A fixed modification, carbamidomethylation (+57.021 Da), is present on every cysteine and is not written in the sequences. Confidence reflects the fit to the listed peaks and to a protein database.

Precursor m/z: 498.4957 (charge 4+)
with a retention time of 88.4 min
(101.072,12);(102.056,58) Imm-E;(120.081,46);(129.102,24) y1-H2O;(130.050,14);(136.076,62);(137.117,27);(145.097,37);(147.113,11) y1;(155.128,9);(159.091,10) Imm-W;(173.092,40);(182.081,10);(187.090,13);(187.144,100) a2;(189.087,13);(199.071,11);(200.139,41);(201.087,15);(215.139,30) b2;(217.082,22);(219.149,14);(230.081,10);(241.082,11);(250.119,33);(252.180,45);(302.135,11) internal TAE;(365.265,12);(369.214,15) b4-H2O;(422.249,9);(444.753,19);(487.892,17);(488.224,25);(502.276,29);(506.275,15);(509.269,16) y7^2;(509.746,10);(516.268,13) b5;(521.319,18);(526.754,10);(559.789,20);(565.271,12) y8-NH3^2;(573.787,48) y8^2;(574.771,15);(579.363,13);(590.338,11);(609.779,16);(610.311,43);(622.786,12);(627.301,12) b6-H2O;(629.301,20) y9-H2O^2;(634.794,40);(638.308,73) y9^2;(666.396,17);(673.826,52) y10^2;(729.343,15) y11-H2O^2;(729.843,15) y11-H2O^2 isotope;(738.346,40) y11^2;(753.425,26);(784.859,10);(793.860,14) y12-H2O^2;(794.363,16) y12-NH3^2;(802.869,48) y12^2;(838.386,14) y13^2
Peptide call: TLTAEEAEEEWERRNK (almost certain, 99%)
PTMs: none
Backbone bonds with an ion: 9 of 15
Species: Homo sapiens

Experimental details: Sample organism: Homo sapiens. Conditions of this sample: material: prostate tissue, FFPE radical prostatectomy; extract: whole cell protein extract, FASP digest; method: super-SILAC spike-in, SAX fractionation, Q Exactive. The sample was digested using trypsin. Fragmentation method: HCD.